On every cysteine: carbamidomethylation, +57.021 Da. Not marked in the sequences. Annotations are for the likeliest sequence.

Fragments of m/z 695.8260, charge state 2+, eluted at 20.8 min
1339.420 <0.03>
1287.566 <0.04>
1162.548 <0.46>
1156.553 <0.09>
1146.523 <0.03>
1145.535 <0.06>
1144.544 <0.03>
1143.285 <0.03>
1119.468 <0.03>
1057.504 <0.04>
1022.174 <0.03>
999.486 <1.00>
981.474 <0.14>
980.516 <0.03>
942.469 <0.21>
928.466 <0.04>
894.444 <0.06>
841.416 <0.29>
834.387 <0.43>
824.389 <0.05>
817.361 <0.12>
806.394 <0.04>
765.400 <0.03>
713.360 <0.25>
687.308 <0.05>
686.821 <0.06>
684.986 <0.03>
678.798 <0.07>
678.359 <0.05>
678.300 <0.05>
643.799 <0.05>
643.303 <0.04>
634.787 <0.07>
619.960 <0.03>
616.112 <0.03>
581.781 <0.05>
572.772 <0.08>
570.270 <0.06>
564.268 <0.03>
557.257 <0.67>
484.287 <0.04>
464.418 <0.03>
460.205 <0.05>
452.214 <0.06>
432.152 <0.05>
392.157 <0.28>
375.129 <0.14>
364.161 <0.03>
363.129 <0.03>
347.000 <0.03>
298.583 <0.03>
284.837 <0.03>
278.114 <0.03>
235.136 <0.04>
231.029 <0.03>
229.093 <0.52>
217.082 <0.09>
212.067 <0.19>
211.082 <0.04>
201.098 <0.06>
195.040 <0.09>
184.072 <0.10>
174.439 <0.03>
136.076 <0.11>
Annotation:
460.205,y4
557.257,y5
713.360,y6
841.416,y7
942.469,y8
999.486,y9
1162.548,y10
581.781,y10^2+
229.093,b2
392.157,b3
834.387,b7
1156.553,b10
643.303,b11^2+
217.082,y2-H2O
824.389,y7-NH3
981.474,y9-H2O
1144.544,y10-H2O
1145.535,y10-NH3
572.772,y10-H2O^2+
211.082,b2-H2O
212.067,b2-NH3
375.129,b3-NH3
432.152,b4-NH3
817.361,b7-NH3
570.270,b10-NH3^2+
634.787,b11-NH3^2+
201.098,a2
364.161,a3
806.394,a7
686.821,precursor-H2O^2+
687.308,precursor-NH3^2+
278.114,int(NY)
452.214,int(PPQE)
136.076,Y immonium
643.799,b11^2+ iso1
Match: NNYGTQRPPQES (0.90)
Mods: none
Molecular formula: C57H87N19O22
Calculated mass: 1389.6273 Da
Precursor error: +7.3 ppm
Protein match: NYN domain-containing protein (cbdbA289, A0A916KLS8)
Protein positions: 183-194
Species: Dehalococcoides mccartyi
Precursor neutral mass: 1389.637 Da
Stretches of unproven order: P9-Q10

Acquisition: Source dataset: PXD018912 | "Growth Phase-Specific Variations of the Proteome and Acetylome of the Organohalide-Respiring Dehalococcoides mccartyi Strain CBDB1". Organism of origin: Dehalococcoides mccartyi CBDB1. Proteolytic enzyme: trypsin.